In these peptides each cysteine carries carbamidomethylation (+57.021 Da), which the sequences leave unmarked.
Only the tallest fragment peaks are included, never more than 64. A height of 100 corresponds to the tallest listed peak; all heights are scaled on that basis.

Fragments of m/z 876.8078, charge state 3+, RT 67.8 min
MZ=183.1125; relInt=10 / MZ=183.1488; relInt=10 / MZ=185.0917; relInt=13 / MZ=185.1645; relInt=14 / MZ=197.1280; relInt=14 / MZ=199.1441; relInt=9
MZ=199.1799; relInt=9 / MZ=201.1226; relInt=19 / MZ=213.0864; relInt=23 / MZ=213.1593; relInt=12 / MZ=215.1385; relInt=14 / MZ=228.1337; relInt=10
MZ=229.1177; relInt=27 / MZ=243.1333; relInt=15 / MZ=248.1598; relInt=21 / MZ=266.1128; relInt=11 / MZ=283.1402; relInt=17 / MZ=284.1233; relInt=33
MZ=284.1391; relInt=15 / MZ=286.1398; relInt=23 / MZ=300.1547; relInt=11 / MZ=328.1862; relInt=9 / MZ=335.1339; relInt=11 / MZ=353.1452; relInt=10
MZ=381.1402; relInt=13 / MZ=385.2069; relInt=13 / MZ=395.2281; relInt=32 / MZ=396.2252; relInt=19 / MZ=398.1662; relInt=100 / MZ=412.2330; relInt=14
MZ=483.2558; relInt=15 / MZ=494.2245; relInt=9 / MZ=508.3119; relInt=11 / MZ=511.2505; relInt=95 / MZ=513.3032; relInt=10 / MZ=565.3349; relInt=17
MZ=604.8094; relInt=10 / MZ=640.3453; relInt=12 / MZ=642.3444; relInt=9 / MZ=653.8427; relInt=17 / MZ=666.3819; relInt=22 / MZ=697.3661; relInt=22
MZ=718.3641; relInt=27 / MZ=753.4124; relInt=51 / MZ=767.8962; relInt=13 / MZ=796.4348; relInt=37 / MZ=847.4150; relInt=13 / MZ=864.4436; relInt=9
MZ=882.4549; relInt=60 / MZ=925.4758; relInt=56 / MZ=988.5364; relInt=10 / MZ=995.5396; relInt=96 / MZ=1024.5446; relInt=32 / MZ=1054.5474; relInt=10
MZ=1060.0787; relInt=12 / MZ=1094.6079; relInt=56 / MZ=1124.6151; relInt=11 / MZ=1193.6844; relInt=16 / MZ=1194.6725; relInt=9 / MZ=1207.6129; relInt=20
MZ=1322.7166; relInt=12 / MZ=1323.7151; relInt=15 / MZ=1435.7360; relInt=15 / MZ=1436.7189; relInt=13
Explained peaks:
- y2 +TK, 248.1598
- y3 +F, 395.2281
- y4 +L, 508.3119
- y5 +G, 565.3349
- y6 +T, 666.3819
- y7 +S, 753.4124
- y8 +E, 882.4549
- y9 +I, 995.5396
- y10 +V, 1094.6079
- y11 +V, 1193.6844
- y12 +E, 1322.7166
- b2 +DP, 213.0864
- b3 +A, 284.1233
- b4 +N, 398.1662
- b5 +I, 511.2505
- b11, 1207.6129
- b12++ +V, 653.8427
- b13++ +E, 718.3641
- b14++ +V, 767.8962
- y8-H2O, 864.4436
- b3-H2O, 266.1128
- b4-NH3, 381.1402
- b5-NH3, 494.2245
- a2, 185.0917
- a5, 483.2558
- VI-CO internal, 185.1645
- VV internal, 199.1441
- DL-CO internal, 201.1226
- VI internal, 213.1593
- IE-CO internal, 215.1385
- NI internal, 228.1337
- DL internal, 229.1177
- IE internal, 243.1333
- PAN internal, 283.1402
- PW internal, 284.1391
- DLG internal, 286.1398
- VEV internal, 328.1862
- DLGV internal, 385.2069
- PANI internal, 396.2252
- PWK internal, 412.2330
- PWKDL internal, 640.3453
- PWKDLG internal, 697.3661
- y12 isotope, 1323.7151
Proposed sequence: DPANIPWKDLGVEVVIESTGLFTK (confidence 90%)
PTMs: none; Elemental formula: C121H190N28O37; Monoisotopic mass: 2627.3847 Da; Mass error: +6.4 ppm; Bond coverage: 16 of 23; Source protein: Glyceraldehyde-3-phosphate dehydrogenase (gap, B5Y8H9); Order taken from the database: D1-P2, P6-G11, T23-K24

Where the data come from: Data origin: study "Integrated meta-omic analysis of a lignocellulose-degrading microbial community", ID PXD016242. Recorded for this sample: organism: SEM1b microbial consortium (Ruminiclostridium thermocellum, Coprothermobacter proteolyticus, Methanothermobacter thermautotrophicus and others); material: cells from culture; medium: spruce cellulose medium; time: 13 h. Enzyme: trypsin. Fragmentation: HCD; instrument: Q Exactive.